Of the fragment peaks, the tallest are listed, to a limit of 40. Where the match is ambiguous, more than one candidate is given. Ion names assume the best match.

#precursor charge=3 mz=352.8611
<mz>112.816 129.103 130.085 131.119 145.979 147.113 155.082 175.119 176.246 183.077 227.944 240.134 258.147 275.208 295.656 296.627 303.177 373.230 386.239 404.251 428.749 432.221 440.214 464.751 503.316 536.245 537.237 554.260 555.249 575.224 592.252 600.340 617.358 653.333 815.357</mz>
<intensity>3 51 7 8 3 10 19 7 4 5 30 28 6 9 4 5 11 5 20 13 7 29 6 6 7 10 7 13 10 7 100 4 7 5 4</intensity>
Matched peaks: y(1) +K (147.113) | y(2) +K (275.208) | y(3) +E (404.251) | y(4) +V (503.316) | y(5) +N (617.358) | y(6)^2 +K (373.230) | b(2) +(pyro)-QA (183.077) | b(4) +EK (440.214) | b(5) +N (554.260) | b(6) +V (653.333) | y(1)-H2O (129.103) | y(1)-NH3 (130.085) | y(3)-H2O (386.239) | y(5)-NH3 (600.340) | y(7)-H2O^2 (428.749) | y(8)-NH3^2 (464.751) | b(5)-H2O (536.245) | b(5)-NH3 (537.237) | a(2) (155.082)
Possible sequences:
1) (pyro)-QAEKNVEKK	almost certain
Mods: cyclisation to pyroglutamate on the N-terminus | Molecular formula: C45H77N13O16 | Monoisotopic mass: 1055.5611 Da | Error: +0.3 ppm | Cleavages seen: 7 of 8 | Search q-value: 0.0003

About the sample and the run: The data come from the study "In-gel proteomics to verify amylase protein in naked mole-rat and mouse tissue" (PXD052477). The study's record names Mus musculus and Heterocephalus glaber. The protease here was trypsin. These are HCD spectra acquired on Orbitrap Exploris 480.